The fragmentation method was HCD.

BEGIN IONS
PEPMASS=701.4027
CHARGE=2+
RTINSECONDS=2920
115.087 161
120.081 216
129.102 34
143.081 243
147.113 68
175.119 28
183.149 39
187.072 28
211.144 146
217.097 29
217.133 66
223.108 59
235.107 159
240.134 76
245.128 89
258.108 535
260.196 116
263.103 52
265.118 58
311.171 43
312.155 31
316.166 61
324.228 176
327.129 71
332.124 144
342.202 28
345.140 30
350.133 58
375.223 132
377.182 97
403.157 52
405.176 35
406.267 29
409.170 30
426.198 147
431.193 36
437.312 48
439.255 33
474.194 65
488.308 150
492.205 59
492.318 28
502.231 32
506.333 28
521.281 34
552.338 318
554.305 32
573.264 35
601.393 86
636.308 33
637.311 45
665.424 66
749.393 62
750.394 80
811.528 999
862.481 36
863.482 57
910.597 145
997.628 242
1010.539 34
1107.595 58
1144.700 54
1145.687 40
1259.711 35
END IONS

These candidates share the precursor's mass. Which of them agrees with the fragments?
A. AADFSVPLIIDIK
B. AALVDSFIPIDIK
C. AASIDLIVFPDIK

Best fit: A
b and y ion matches: 15 for A, 6 for B and 5 for C.

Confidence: confident
Fragment assignments:
147.113	y1
260.196	y2
375.223	y3
488.308	y4
601.393	y5
811.528	y7
406.267	y7^2+
910.597	y8
997.628	y9
1144.700	y10
1259.711	y11
143.081	b2
258.108	b3
405.176	b4
492.205	b5
129.102	y1-H2O
474.194	b5-H2O
573.264	b6-H2O
115.087	a2
377.182	a4
183.149	internal PL-CO
187.072	internal AD
211.144	internal PL
217.097	internal FS-H2O
235.107	internal FS
263.103	internal DF
324.228	internal PLI
332.124	internal DFS-H2O
342.202	internal IID
350.133	internal DFS
437.312	internal PLII
552.338	internal PLIID
665.424	internal PLIIDI
120.081	imm. F